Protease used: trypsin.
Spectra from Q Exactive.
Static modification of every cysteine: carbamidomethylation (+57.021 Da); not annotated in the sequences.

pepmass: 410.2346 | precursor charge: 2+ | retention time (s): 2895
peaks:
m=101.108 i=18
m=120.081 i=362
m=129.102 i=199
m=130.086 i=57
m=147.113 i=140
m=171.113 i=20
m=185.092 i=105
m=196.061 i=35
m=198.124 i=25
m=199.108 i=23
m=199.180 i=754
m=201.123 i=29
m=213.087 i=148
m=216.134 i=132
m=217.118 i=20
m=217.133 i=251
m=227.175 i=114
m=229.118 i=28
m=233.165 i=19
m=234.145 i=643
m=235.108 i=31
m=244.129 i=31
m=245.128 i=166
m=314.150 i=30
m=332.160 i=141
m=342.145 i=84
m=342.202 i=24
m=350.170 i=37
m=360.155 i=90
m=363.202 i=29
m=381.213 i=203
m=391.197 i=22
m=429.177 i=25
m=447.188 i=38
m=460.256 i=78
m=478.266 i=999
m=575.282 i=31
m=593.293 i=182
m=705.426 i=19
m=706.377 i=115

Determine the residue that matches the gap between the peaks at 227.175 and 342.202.
The residue mass of aspartate (D) is 115.027, which matches the gap of 115.027.

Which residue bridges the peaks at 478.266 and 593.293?
The match is aspartate (D): gap 115.027, residue mass 115.027.

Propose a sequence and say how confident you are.
LLDPFSK (confident)

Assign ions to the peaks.
y(1)+ (147.113), y(2)+ (234.145), y(3)+ (381.213), y(4)+ (478.266), y(5)+ (593.293), y(6)+ (706.377), b(2)+ (227.175), b(3)+ (342.202), y(1)-H2O+ (129.102), y(1)-NH3+ (130.086), y(2)-H2O+ (216.134), y(2)-NH3+ (217.118), y(3)-H2O+ (363.202), y(4)-H2O+ (460.256), y(5)-H2O+ (575.282), a(2)+ (199.180), int(DP-CO) (185.092), int(LD-CO) (201.123), int(DP) (213.087), int(PF-CO) (217.133), int(LD) (229.118), int(FS) (235.108), int(PF) (245.128), int(PFS-H2O) (314.150), int(PFS) (332.160), int(DPF) (360.155), int(DPFS) (447.188), immonium K (101.108), immonium F (120.081)

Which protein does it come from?
Secretion protein HlyD (Synpcc7942_2368, Q31KM1), residues 236 to 242.

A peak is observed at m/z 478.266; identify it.
The ion observed at m/z 478.266 is y(4)+. It represents the last 4 residues (PFSK), charge 1+.

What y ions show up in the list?
y1, y2, y3, y4, y5 and y6.